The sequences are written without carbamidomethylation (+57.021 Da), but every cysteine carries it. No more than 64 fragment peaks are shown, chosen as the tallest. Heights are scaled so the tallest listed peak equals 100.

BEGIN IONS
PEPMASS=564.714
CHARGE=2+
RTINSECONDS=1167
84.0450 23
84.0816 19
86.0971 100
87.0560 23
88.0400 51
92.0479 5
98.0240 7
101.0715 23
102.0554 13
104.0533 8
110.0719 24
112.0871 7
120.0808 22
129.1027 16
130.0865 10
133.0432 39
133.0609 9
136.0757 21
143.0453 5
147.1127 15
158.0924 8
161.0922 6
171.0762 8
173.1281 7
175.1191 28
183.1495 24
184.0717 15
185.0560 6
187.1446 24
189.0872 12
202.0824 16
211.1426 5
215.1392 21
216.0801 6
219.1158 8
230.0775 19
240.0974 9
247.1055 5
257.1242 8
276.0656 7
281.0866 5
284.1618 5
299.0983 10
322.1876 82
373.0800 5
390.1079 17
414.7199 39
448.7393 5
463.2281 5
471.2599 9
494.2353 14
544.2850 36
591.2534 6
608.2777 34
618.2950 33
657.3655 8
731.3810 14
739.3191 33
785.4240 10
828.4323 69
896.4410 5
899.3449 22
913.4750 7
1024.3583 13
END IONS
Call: NDCMNGDFR
Conf.: 0.99
Other candidates: nothing close
Chemical formula: C43H65N15O17S2
Matched intensity: 37%
Backbone bonds with an ion: 6 of 8
Observed mass: 1127.413 Da
Residues the ladder does not order: N1-D2, G6-D7
Matched peaks: 87.0560 (a1), 88.0400 (imm D), 104.0533 (imm M), 112.0871 (imm R-NH3), 120.0808 (imm F), 133.0432 (imm C(cam)), 158.0924 (y1-NH3), 175.1191 (y1), 202.0824 (a2), 230.0775 (b2), 322.1876 (y2), 373.0800 (b3-NH3), 390.1079 (b3), 494.2353 (y4), 591.2534 (y5-NH3), 608.2777 (y5), 739.3191 (y6), 899.3449 (y7)

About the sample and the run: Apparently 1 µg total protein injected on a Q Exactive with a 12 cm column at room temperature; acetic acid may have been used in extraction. The protein sample was treated with trypsin for digestion. Tandem mass spectra were obtained by HCD.